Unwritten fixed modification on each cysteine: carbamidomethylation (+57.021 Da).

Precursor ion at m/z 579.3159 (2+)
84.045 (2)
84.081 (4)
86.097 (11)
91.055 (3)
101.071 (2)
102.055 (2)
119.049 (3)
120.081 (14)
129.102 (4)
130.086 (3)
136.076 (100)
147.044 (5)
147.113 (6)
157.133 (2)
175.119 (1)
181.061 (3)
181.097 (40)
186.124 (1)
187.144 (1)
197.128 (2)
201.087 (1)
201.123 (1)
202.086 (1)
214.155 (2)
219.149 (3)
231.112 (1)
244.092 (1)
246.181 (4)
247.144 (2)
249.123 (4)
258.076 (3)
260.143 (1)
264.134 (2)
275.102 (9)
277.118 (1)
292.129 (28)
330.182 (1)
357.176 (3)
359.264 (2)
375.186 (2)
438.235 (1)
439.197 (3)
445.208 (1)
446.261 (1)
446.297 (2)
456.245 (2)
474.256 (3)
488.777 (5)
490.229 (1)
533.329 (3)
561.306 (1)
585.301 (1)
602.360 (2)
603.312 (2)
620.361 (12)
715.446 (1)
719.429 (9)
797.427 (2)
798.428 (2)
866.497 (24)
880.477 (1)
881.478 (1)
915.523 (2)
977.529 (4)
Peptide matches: {"YQFVSSSLVK": "99%"}
PTMs: none; Calculated monoisotopic mass: 1156.6128 Da; Precursor error: +3.8 ppm; Share of listed intensity explained: 70%; Cleavages seen: 8 of 9; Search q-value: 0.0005; Source protein: Phosphopantetheine adenylyltransferase (coaD, B5Y7V9); Position in protein: 126-135; Order not fixed by the main ion series: Y1-Q2
Peak annotations: 84.045 Q-NH3 immonium, 84.081 K-NH3 immonium, 86.097 L/I immonium, 101.071 Q immonium, 120.081 F immonium, 129.102 y1-H2O, 130.086 y1-NH3, 136.076 Y immonium, 147.113 y1, 201.123 int. SL, 219.149 int. FV-CO, 246.181 y2, 247.144 int. FV, 264.134 a2, 275.102 b2-NH3, 292.129 b2, 359.264 y3, 375.186 int. SSSL, 439.197 b3, 446.297 y4, 488.777 y9-H2O^2, 533.329 y5, 620.361 y6, 719.429 y7, 866.497 y8, 977.529 y9-NH3

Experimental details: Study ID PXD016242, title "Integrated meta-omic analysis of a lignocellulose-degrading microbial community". Sample conditions: organism: SEM1b microbial consortium (Ruminiclostridium thermocellum, Coprothermobacter proteolyticus, Methanothermobacter thermautotrophicus and others); material: cells from culture; medium: spruce cellulose medium; time: 13 h. Protease for the digest: trypsin. Instrument: Q Exactive (fragmentation by HCD).